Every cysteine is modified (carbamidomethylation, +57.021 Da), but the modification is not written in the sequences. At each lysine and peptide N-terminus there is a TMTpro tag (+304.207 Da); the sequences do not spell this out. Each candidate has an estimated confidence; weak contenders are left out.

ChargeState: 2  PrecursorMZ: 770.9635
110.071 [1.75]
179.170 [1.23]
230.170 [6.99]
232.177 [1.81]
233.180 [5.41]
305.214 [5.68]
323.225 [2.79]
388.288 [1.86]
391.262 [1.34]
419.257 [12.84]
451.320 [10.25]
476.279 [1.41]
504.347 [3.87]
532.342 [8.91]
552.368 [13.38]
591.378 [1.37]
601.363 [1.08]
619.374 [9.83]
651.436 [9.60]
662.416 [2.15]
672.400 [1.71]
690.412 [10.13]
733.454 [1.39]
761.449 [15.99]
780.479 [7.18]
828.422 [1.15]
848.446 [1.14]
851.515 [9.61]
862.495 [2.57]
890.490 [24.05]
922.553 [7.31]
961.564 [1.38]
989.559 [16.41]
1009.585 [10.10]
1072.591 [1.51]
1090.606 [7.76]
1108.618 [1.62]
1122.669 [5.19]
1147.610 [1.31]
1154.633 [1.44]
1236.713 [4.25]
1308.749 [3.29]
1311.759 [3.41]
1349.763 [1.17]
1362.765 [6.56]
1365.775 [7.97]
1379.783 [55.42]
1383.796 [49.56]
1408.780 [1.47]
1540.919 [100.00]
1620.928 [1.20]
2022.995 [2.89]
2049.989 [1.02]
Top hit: INQTLDTK
Probability correct: 50%
Alternative assignments: NIQTLDTK (prob. 40%)
The peaks leave doubt about the order of one residue pair.
Measured neutral mass: 1539.912 Da
Identified fragments (best match):
- precursor+, 1540.92
- b6+, 989.56
- b4+, 761.45
- y2+, 552.37
- y1+, 451.32
- y6+, 1009.59
- b2+, 532.34
- b7+, 1090.61
- y4+, 780.48
- whole tag, 305.21
- a2+, 504.35
- b7-H2O+, 1072.59
- a4+, 733.45
- a6+, 961.56

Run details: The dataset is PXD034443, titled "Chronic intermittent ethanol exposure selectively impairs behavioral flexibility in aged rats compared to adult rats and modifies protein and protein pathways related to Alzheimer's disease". The sample analysed here came from Rattus norvegicus. Experimental condition: material: hippocampus; time: aged (70 weeks old at start); tmt mix: ethanol gavage and water gavage rats; fraction: 4. Protease: trypsin. MS/MS acquired on Q Exactive HF.